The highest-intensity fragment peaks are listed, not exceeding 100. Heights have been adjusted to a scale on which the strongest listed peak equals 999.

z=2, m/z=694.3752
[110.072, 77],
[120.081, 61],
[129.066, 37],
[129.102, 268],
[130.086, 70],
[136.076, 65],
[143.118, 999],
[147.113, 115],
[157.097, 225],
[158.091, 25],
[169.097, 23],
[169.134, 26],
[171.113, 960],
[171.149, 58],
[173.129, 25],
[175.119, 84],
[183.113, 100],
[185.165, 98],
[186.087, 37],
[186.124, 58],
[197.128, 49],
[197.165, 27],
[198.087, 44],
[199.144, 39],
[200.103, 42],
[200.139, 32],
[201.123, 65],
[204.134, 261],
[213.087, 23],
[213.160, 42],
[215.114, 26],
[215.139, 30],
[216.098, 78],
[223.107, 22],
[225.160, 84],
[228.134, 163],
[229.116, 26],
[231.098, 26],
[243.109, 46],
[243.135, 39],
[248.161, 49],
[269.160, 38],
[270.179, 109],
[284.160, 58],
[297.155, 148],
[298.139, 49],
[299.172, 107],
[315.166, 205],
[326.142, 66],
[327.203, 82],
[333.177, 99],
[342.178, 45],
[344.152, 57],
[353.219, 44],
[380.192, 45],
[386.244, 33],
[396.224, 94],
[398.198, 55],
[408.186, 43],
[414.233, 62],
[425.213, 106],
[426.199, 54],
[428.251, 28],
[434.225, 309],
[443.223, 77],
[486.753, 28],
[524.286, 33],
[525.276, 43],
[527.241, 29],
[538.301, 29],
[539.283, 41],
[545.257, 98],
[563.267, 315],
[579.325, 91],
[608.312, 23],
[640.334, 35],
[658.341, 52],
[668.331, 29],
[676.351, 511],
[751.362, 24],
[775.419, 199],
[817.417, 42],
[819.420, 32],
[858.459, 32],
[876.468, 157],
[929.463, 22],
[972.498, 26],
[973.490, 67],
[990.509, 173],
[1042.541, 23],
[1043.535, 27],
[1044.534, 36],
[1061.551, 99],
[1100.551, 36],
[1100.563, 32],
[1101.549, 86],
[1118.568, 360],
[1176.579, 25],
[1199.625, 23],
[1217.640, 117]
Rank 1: AVVGANTVIETEGK
Confidence: confident
Modified residues: none
Formula: C59H102N16O22
Theoretical neutral mass: 1386.7355 Da
Matched intensity: 75%
Bonds covered: 12 of 13
Measured neutral mass: 1386.736 Da
Peptide ends: one end was not made by the enzyme
Stretches of unproven order: A1-V2
What each peak is: internal-GA at 129.07 | y1-H2O at 129.10 | y1-NH3 at 130.09 | a2 at 143.12 | y1 at 147.11 | internal-VG at 157.10 | internal-AN-CO at 158.09 | b2 at 171.11 | internal-VV-CO at 171.15 | internal-TV-CO at 173.13 | internal-TV-H2O at 183.11 | internal-VI-CO at 185.17 | internal-AN at 186.09 | y2-H2O at 186.12 | internal-NT-H2O at 198.09 | internal-VV at 199.14 | internal-TV at 201.12 | y2 at 204.13 | internal-ET-H2O at 213.09 | internal-VI at 213.16 | internal-IE-CO at 215.14 | internal-NT at 216.10 | internal-VGA at 228.13 | internal-ET at 231.10 | internal-GAN at 243.11 | internal-IE at 243.14 | b3 at 270.18 | y3-H2O at 315.17 | b4 at 327.20 | y3 at 333.18 | internal-VGAN at 342.18 | internal-NTVI at 428.25 | y4 at 434.23 | y9-H2O++ at 486.75 | y5-H2O at 545.26 | y5 at 563.27 | y6-H2O at 658.34 | y6 at 676.35 | y7 at 775.42 | y8-H2O at 858.46 | y8 at 876.47 | y9-H2O at 972.50 | y9-NH3 at 973.49 | y9 at 990.51 | y10-H2O at 1043.54 | y10 at 1061.55 | y11-H2O at 1100.56 | y11-NH3 at 1101.55 | y11 at 1118.57 | y12-H2O at 1199.63 | y12 at 1217.64

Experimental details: Species listed for the study: Spodoptera frugiperda and Trichoplusia ni. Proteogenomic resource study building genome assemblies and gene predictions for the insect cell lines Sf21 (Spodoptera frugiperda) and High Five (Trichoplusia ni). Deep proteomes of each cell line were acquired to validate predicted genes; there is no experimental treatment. Experimental condition: strain: Sf21; material: cells; extract: tryptic peptides, high pH reversed-phase prefractionated; method: MaxQuant Andromeda peak list, HCD FTMS. Digestion: trypsin. Fragments with a clear isotope pattern were recalculated as singly charged ions.